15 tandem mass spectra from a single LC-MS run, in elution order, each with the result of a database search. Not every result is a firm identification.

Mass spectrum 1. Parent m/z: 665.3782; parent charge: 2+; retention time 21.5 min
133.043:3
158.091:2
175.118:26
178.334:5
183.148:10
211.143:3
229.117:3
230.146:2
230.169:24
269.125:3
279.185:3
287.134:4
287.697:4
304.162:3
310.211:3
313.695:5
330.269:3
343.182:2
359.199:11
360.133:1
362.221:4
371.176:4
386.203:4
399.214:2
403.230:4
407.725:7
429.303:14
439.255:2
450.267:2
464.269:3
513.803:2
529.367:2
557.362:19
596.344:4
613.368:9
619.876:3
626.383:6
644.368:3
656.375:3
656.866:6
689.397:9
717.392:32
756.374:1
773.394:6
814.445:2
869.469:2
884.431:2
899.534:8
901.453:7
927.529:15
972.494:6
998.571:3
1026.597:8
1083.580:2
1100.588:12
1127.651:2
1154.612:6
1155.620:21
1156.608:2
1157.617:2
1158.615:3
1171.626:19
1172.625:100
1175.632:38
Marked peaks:
y1: 175.118
y2: 304.162
y3: 403.230
y5: 613.368
y6: 773.394
y7: 901.453
y8: 972.494
b2: 429.303
b3: 557.362
b4: 717.392
b4^2+: 359.199
b5: 814.445
b5^2+: 407.725
b6: 927.529
b6^2+: 464.269
b7: 1026.597
b7^2+: 513.803
y1-NH3: 158.091
y2-NH3: 287.134
y3-NH3: 386.203
y5-NH3: 596.344
y6-NH3: 756.374
y7-NH3: 884.431
b5-NH3^2+: 399.214
a1: 330.269
a3: 529.367
a4: 689.397
a6: 899.534
precursor-H2O^2+: 656.375
precursor-NH3^2+: 656.866
internal-PI-CO: 183.148
internal-PI: 211.143
internal-VE: 229.117
internal-PIV: 310.211
internal-AQC[Carbamidomethyl]: 360.133
internal-C[Carbamidomethyl]PI: 371.176
internal-PIVE: 439.255
imm C(cam): 133.043
whole tag: 230.169
Possible peptides: {"[TMT6plex]-KAQC[Carbamidomethyl]PIVER": "50%", "K[TMT6plex]AQC[Carbamidomethyl]PIVER": "45%"}

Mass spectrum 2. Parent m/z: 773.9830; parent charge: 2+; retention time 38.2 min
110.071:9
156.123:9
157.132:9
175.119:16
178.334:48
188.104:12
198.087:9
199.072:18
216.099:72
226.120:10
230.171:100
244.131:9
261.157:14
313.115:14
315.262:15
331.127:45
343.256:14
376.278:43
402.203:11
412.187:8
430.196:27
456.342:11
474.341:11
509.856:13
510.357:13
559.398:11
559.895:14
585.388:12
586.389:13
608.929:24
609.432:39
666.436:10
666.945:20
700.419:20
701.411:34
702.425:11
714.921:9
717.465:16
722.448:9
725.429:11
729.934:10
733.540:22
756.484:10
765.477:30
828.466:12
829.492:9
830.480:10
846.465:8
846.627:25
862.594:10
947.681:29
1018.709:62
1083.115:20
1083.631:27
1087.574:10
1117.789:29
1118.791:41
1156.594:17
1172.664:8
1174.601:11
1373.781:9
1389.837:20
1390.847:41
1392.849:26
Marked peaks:
y1: 376.278
y2: 733.540
y3: 846.627
y4: 947.681
y5: 1018.709
y5^2+: 509.856
y6: 1117.789
y6^2+: 559.398
y7^2+: 608.929
y8^2+: 666.436
b2: 216.099
b3: 331.127
b4: 430.196
b2-H2O: 198.087
b2-NH3: 199.072
b3-H2O: 313.115
b4-H2O: 412.187
a2: 188.104
a4: 402.203
precursor-NH3^2+: 765.477
whole tag: 230.171
y5^2+ isotope: 510.357
y6^2+ isotope: 559.895
y6 isotope: 1118.791
Possible peptides: {"NTDVVATLK[TMT6plex]K[TMT6plex]": "99%"}

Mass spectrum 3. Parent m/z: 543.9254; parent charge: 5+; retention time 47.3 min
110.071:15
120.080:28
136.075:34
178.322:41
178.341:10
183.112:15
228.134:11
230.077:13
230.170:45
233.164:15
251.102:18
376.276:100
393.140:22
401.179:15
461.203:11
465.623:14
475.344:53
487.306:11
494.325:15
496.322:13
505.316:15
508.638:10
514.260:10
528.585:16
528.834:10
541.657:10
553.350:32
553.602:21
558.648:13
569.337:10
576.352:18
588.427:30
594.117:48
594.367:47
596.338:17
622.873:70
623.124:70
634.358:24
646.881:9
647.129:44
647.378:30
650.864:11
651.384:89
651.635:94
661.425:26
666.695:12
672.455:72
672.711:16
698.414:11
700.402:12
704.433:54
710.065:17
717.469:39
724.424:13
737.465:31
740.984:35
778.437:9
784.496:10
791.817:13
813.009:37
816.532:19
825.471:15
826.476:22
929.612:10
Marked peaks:
y1: 376.276
y2: 475.344
y3: 588.427
y4: 717.469
y5: 816.532
y8^2+: 672.455
y9^2+: 740.984
y9^3+: 494.325
y10^2+: 784.496
y11^2+: 813.009
y12^3+: 661.425
y14^3+: 737.465
y15^3+: 791.817
b2: 228.134
b12^3+: 596.338
b15^3+: 710.065
internal-NDY: 393.140
imm H: 110.071
imm Y: 136.075
whole tag: 230.170
Possible peptides: {"INDYVEK[TMT6plex]GSHGK[TMT6plex]IVELVK[TMT6plex]": "99%"}

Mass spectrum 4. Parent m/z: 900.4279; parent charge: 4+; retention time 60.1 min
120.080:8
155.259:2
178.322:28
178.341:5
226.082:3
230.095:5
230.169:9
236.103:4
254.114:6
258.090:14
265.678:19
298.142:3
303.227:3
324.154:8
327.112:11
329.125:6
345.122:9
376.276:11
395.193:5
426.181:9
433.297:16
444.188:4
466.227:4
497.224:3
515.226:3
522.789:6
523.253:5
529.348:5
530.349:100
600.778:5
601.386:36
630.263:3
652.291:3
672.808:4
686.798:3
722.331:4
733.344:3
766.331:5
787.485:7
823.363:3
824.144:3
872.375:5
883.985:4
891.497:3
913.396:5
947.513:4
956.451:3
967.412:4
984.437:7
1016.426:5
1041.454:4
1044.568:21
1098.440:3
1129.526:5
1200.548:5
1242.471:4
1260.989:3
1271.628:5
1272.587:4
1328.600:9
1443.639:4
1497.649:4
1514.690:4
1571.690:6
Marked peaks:
y1: 376.276
y2: 433.297
y3: 530.349
y3^2+: 265.678
y4: 601.386
y6: 787.485
y7: 947.513
y8: 1044.568
y8^2+: 522.789
b12^2+: 630.263
b13^2+: 686.798
b14: 1443.639
b16: 1571.690
b2-H2O: 226.082
b10-NH3: 1098.440
b12-NH3: 1242.471
b15-NH3: 1497.649
internal-PC[Carbamidomethyl]-CO: 230.095
internal-PC[Carbamidomethyl]: 258.090
internal-PEA: 298.142
internal-PPE: 324.154
internal-PC[Carbamidomethyl]S-H2O: 327.112
internal-APC[Carbamidomethyl]: 329.125
internal-PC[Carbamidomethyl]S: 345.122
internal-PPEA: 395.193
internal-PC[Carbamidomethyl]SV: 444.188
internal-PPEAA: 466.227
internal-PC[Carbamidomethyl]SVA: 515.226
internal-PPEAAG: 523.253
imm F: 120.080
whole tag: 230.169
Possible peptides: {"QDPGTDRTEDSGLAAGPPEAAGENFAPC[Carbamidomethyl]SVAPGK[TMT6plex]": "90%"}

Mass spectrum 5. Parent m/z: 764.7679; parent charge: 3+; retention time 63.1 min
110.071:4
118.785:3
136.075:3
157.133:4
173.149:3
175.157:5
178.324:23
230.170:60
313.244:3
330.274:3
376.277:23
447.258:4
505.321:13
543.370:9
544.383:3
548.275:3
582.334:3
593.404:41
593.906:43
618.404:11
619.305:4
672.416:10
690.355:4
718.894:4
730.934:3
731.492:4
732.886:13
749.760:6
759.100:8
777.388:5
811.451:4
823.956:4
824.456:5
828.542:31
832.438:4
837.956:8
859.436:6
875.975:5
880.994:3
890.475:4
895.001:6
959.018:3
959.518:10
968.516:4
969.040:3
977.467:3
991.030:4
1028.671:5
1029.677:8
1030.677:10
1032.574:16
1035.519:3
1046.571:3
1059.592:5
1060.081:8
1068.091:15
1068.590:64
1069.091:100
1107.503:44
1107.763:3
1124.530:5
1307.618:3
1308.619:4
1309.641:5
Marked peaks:
y1: 376.277
y2: 505.321
y3: 618.404
y4: 731.492
y5: 828.542
y6^2+: 593.404
y8^2+: 730.934
b2: 543.370
b3: 672.416
b6: 1107.503
b7^2+: 732.886
b9^2+: 837.956
b11^2+: 959.018
precursor-NH3^3+: 759.100
whole tag: 230.170
y6^2+ isotope: 593.906
Possible peptides: {"[TMT6plex]-LK[Lactyl]EC[Carbamidomethyl]C[Carbamidomethyl]DK[TMT6plex]PLLEK[TMT6plex]": "70%"}

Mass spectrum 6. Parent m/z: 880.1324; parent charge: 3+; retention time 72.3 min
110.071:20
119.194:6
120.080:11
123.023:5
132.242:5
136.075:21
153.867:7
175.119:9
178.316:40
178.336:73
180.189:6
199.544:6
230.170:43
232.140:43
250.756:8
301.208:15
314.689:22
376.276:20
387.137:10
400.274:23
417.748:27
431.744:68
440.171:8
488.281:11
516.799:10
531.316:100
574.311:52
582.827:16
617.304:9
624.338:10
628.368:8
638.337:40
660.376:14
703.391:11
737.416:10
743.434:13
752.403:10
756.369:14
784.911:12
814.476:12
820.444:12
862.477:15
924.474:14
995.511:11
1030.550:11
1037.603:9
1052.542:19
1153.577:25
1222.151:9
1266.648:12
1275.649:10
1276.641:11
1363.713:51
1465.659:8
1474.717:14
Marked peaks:
y1: 175.119
y2: 232.140
y6: 660.376
y8: 924.474
y9: 995.511
y10: 1052.542
y11: 1153.577
y12: 1266.648
y13: 1363.713
b1: 301.208
b2: 400.274
b3: 531.316
b4: 628.368
b6: 862.477
b6^2+: 431.744
b7^2+: 488.281
b8^2+: 516.799
b9^2+: 574.311
b10: 1275.649
b10^2+: 638.337
b13-H2O^2+: 784.911
b18-H2O^2+: 1030.550
internal-PPHIGD: 617.304
imm H: 110.071
imm Y: 136.075
whole tag: 230.170
Possible peptides: {"[TMT6plex]-AVMPPHIGDQPLTGAYTVTLDGR": "99%"}

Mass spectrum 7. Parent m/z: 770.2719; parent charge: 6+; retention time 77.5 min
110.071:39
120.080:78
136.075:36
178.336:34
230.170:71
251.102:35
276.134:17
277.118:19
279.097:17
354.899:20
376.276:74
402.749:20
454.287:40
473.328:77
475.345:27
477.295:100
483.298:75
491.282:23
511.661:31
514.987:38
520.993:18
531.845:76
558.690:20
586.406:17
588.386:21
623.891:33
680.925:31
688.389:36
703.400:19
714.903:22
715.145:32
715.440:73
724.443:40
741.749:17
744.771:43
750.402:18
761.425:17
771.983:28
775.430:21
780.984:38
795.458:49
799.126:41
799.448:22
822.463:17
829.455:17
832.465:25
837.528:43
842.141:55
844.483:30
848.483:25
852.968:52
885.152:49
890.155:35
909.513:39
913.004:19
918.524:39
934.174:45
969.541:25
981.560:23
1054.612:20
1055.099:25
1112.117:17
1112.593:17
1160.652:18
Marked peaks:
y1: 376.276
y2: 473.328
y3: 586.406
y6: 981.560
y6^2+: 491.282
y10^2+: 848.483
y11^2+: 913.004
y12^2+: 969.541
y14^2+: 1054.612
y14^3+: 703.400
y15^2+: 1112.117
y15^3+: 741.749
y16^3+: 775.430
y20^3+: 890.155
b6^2+: 531.845
b6^3+: 354.899
b7^2+: 588.386
b9^2+: 680.925
b9^3+: 454.287
b10^2+: 724.443
b10^3+: 483.298
b11^2+: 780.984
b11^3+: 520.993
b12^2+: 837.528
b12^3+: 558.690
b10-H2O^2+: 715.440
b11-H2O^2+: 771.983
internal-FQ: 276.134
imm H: 110.071
imm F: 120.080
whole tag: 230.170
Possible peptides: {"[TMT6plex]-AIK[TMT6plex]GPHLANSILFQSSGLTN[Deamidated]GIIEEK[TMT6plex]DIHEELPK[TMT6plex]": "90%"}

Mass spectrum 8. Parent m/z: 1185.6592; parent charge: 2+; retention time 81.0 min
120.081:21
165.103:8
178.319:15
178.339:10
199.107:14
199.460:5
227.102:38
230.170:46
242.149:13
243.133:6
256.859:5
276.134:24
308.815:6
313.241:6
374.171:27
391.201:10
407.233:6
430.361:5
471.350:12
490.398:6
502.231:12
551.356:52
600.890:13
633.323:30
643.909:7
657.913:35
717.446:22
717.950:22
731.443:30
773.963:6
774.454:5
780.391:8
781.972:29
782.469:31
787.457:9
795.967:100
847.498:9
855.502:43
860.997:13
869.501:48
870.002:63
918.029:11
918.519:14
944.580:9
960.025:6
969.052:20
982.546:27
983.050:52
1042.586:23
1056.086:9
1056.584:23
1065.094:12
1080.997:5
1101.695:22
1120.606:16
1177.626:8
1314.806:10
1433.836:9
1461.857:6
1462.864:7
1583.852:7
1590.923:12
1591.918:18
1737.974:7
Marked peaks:
y3: 407.233
y5: 633.323
y6: 780.391
b2: 471.350
b6: 1101.695
b8: 1314.806
b8^2+: 657.913
b9: 1461.857
b9^2+: 731.443
b10: 1590.923
b10^2+: 795.967
b11: 1737.974
b11^2+: 869.501
b12^2+: 918.029
b13^2+: 982.546
b14^2+: 1056.086
y2-H2O: 242.149
y2-NH3: 243.133
b10-NH3^2+: 787.457
b11-NH3^2+: 860.997
internal-EFP: 374.171
internal-PEFQ: 502.231
imm F: 120.081
whole tag: 230.170
b11^2+ isotope: 870.002
b13^2+ isotope: 983.050
b9 isotope: 1462.864
b10 isotope: 1591.918
Possible peptides: {"[TMT6plex]-KLTGK[TMT6plex]DVNFEFPEFQL": "90%"}

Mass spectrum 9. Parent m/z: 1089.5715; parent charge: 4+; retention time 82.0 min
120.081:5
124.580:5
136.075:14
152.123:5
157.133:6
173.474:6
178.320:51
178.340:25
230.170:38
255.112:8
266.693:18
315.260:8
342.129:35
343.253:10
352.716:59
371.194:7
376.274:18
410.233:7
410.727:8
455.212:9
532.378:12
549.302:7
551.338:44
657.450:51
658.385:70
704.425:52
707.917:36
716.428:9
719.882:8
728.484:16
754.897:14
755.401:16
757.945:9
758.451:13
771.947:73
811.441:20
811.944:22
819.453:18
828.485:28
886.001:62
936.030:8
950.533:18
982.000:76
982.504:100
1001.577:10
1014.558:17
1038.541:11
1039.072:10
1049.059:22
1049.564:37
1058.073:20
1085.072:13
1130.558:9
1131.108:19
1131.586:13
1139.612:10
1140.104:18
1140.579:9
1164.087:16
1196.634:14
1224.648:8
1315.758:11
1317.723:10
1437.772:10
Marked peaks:
y1: 376.274
y2: 532.378
y2^2+: 266.693
y4: 704.425
y4^2+: 352.716
y5: 819.453
y5^2+: 410.233
y6: 982.504
y8: 1224.648
y11: 1437.772
y12^2+: 754.897
y13^2+: 811.441
y16^2+: 982.000
y17^2+: 1038.541
b1: 343.253
b6^2+: 551.338
b8: 1315.758
b8^2+: 658.385
b9^2+: 707.917
b10^2+: 771.947
b11^2+: 828.485
b12^2+: 886.001
b14^2+: 1014.558
b15^2+: 1058.073
b16^2+: 1139.612
b15-H2O^2+: 1049.059
b15-NH3^2+: 1049.564
a1: 315.260
internal-PED: 342.129
internal-LPED: 455.212
imm Y: 136.075
whole tag: 230.170
y12^2+ isotope: 755.401
y13^2+ isotope: 811.944
b16^2+ isotope: 1140.104
Possible peptides: {"[TMT6plex]-IATK[TMT6plex]NDVDVQIDQESYLPEDIAGGVEIYN[Deamidated]GDRK[TMT6plex] picked at isotope +2": "90%"}

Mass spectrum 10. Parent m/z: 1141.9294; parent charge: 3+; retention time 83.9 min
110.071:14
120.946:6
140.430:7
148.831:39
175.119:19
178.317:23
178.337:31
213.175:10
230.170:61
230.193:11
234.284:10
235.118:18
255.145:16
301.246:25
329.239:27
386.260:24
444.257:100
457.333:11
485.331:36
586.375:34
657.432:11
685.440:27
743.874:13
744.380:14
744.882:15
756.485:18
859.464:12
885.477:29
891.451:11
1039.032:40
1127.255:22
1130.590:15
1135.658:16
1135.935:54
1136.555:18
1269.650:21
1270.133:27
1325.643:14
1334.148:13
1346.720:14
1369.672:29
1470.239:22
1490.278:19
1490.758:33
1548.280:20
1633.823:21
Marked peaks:
y1: 175.119
y4: 444.257
y8: 885.477
y13^2+: 743.874
b1: 329.239
b2: 386.260
b3: 485.331
b4: 586.375
b5: 685.440
b6: 756.485
b11: 1346.720
y2-NH3: 255.145
a1: 301.246
a3: 457.333
internal-PH: 235.118
imm H: 110.071
whole tag: 230.170
y13^2+ isotope: 744.380
y13^2+ 2nd isotope: 744.882
Possible peptides: {"[TMT6plex]-VGVTVAQTTMEPHLLEAC[Carbamidomethyl]VRDVLNDTAPR picked at isotope +2": "65%", "[TMT6plex]-VGVTVAQTTMEPHLLEAC[Carbamidomethyl]VRDVLN[Deamidated]DTAPR picked at isotope +1": "15%", "[TMT6plex]-VGVTVAQ[Deamidated]TTMEPHLLEAC[Carbamidomethyl]VRDVLNDTAPR picked at isotope +1": "5%"}

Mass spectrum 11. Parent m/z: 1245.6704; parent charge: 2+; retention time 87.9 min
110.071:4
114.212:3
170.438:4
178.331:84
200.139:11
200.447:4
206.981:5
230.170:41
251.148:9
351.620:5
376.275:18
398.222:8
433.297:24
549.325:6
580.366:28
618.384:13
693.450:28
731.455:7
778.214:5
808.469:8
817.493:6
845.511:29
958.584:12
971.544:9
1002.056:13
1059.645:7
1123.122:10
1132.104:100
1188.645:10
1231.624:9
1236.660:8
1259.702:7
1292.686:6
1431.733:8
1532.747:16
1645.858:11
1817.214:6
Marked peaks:
y1: 376.275
y2: 433.297
y3: 580.366
y4: 693.450
y5: 808.469
y6: 971.544
y8: 1231.624
y11: 1532.747
y12: 1645.858
y13^2+: 1002.056
y15^2+: 1132.104
y16^2+: 1188.645
b5: 845.511
b6: 958.584
b7: 1059.645
b9: 1259.702
y15-H2O^2+: 1123.122
a2: 200.139
precursor-H2O^2+: 1236.660
internal-PYK[TMT6plex]: 618.384
whole tag: 230.170
Possible peptides: {"NLPYK[TMT6plex]ITAEEMYDIFGK[TMT6plex]": "99%"}

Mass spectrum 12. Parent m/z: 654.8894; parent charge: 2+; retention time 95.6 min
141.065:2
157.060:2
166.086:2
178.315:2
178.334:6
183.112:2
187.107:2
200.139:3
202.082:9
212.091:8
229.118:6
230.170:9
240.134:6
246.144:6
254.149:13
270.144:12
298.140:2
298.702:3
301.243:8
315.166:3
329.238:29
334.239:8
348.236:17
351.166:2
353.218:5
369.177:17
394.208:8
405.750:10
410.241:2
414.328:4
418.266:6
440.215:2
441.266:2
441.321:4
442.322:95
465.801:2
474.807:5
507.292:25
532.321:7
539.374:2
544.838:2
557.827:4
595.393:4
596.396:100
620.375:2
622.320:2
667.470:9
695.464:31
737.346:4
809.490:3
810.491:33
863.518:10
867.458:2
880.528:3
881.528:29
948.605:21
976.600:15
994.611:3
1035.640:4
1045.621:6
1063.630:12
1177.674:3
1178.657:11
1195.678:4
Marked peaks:
y2: 246.144
y3: 315.166
y9: 867.458
b1: 329.238
b2: 442.322
b3: 539.374
b4: 596.396
b5: 695.464
b6: 810.491
b7: 881.528
b8: 994.611
b9: 1063.630
b10: 1177.674
y2-NH3: 229.118
y3-NH3: 298.140
y4-H2O: 410.241
b7-H2O: 863.518
b8-H2O: 976.600
b9-H2O: 1045.621
a1: 301.243
a2: 414.328
a5: 667.470
a9: 1035.640
internal-LS[Dehydrated]: 183.112
internal-PGV: 254.149
internal-PGVD: 369.177
internal-PGVDA: 440.215
whole tag: 230.170
Possible peptides: {"[TMT6plex]-VLPGVDALS[Dehydrated]NI": "90%"}

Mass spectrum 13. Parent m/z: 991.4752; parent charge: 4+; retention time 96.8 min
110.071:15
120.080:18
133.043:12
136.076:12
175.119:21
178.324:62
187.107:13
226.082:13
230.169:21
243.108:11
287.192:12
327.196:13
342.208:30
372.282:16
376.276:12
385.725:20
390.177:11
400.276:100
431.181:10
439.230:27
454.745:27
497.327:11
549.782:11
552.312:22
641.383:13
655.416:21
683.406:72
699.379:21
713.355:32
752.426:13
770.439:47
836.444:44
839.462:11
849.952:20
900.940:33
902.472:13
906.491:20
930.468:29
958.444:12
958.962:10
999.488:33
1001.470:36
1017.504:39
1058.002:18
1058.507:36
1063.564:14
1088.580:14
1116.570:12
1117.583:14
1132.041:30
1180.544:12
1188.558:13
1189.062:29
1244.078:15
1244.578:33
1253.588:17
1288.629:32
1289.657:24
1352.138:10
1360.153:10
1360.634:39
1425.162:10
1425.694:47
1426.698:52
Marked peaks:
y1: 175.119
y3: 439.230
y4: 552.312
y5: 699.379
y6: 836.444
y9: 1063.564
y12: 1288.629
y13: 1425.694
y13^2+: 713.355
y18^2+: 1001.470
y19^2+: 1058.002
y21^2+: 1188.558
b1: 287.192
b2: 400.276
b3: 497.327
b4: 683.406
b5: 770.439
b6: 930.468
b7: 1017.504
b8: 1116.570
b10: 1360.634
y10-NH3: 1117.583
y22-NH3^2+: 1244.078
b5-H2O: 752.426
b7-H2O: 999.488
a2: 372.282
a4: 655.416
a6: 902.472
a8: 1088.580
internal-SV: 187.107
internal-D[Dehydrated]GA: 226.082
internal-QN: 243.108
internal-QNF: 390.177
imm H: 110.071
imm F: 120.080
imm C(cam): 133.043
imm Y: 136.076
whole tag: 230.169
y19^2+ isotope: 1058.507
y21^2+ isotope: 1189.062
y22-NH3^2+ isotope: 1244.578
y13 isotope: 1426.698
Possible peptides: {"[TMT6plex]-GLPWSC[Carbamidomethyl]SVEDVQNFLSDC[Carbamidomethyl]TIHD[Dehydrated]GAAGVHFIYTR": "85%"}

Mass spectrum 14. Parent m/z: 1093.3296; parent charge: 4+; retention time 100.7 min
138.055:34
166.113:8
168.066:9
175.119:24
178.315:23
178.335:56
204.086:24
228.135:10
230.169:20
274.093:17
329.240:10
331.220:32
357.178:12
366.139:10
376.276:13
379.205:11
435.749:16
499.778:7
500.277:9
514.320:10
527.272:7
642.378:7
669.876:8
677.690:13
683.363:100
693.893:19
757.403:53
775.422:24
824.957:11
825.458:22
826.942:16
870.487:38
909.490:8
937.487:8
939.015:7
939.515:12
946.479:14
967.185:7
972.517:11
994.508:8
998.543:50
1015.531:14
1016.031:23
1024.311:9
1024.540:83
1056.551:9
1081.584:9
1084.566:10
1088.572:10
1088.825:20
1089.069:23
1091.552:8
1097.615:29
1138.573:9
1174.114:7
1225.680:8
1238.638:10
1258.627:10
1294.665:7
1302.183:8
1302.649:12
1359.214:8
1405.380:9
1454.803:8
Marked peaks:
y1: 175.119
y2: 331.220
y2^2+: 166.113
y16^2+: 1024.540
y16^3+: 683.363
y19^2+: 1174.114
y21^2+: 1302.183
y24^3+: 972.517
b1: 329.240
b3: 514.320
b4: 642.378
b5: 757.403
b6: 870.487
b7: 998.543
b8: 1097.615
b9: 1225.680
y16-H2O^2+: 1015.531
y16-NH3^2+: 1016.031
precursor-NH3^4+: 1088.572
internal-QV: 228.135
internal-QDL: 357.178
whole tag: 230.169
precursor-NH3^4+ isotope: 1088.825
precursor-NH3^4+ 2nd isotope: 1089.069
Possible peptides: {"[TMT6plex]-VANQDLQVQLDQALQQALDPNSK[TMT6plex]GNSLFAEVEDRR picked at isotope +2": "85%"}

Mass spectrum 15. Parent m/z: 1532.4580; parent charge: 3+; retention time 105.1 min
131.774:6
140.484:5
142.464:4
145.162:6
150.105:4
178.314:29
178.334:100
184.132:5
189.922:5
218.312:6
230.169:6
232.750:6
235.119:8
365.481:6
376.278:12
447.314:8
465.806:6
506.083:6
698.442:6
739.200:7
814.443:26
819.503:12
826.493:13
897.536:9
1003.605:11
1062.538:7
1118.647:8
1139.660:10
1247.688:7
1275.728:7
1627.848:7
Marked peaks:
y1: 376.278
y2: 447.314
y5: 819.503
y7: 1003.605
y8: 1118.647
y12^2+: 814.443
b4: 698.442
b5: 826.493
b6: 897.536
b9: 1139.660
whole tag: 230.169
Possible peptides: {"[TMT6plex]-QNLLQAAGNVGQASGELLQQIGESDTDPHFQDALMQLAK[TMT6plex] picked at isotope +1": "90%"}

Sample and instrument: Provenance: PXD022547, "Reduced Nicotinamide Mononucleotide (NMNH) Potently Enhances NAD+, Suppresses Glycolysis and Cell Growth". Origin (species): Homo sapiens. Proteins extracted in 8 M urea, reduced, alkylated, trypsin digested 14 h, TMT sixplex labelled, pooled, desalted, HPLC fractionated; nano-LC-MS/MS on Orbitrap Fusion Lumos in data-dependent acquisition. Conditions of this sample: material: cultured cells. The protease here was trypsin. Setup: Orbitrap Fusion Lumos, HCD.